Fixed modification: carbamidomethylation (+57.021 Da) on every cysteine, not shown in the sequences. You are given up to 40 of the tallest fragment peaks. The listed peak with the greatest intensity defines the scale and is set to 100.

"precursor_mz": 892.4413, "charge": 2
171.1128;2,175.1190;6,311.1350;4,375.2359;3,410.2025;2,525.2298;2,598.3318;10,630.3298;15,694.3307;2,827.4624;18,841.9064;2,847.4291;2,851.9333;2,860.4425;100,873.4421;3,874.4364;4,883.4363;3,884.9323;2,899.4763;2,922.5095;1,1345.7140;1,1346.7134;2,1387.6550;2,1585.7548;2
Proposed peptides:
- (-17.03)-QAQVDQQSPEVLM(+15.99)RR [probable, 90%]
Modified residues: cyclisation to pyroglutamate on the N-terminus and oxidation on M13; Calculated mass: 1782.8683 Da; Matched intensity: 75%; Source protein: Slr1276 protein (slr1276, P74188); Taxon: Synechocystis sp.; Observed mass: 1782.868 Da
Assigned peaks:
ion	m/z
y1	175.12
y10 2+	630.33
b3	311.14
b4	410.20
b5	525.23
y7-NH3	899.48
y10-CH4SO 2+	598.33
parent-CH4SO 2+	860.44
parent-H2O 2+	883.44

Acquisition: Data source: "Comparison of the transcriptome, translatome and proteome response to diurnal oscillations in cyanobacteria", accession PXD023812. In terms of species, the sample is from Synechocystis sp. PCC 6803 substr. GT-I. The sample: strain: PCC 6803 substrain GT-I; material: cells; medium: BG-11; setting: turbidostat photobioreactor, artificial day-night light regime, 7% CO2. For digestion, trypsin was used. Fragmentation was carried out by HCD, with Q Exactive HF as the instrument.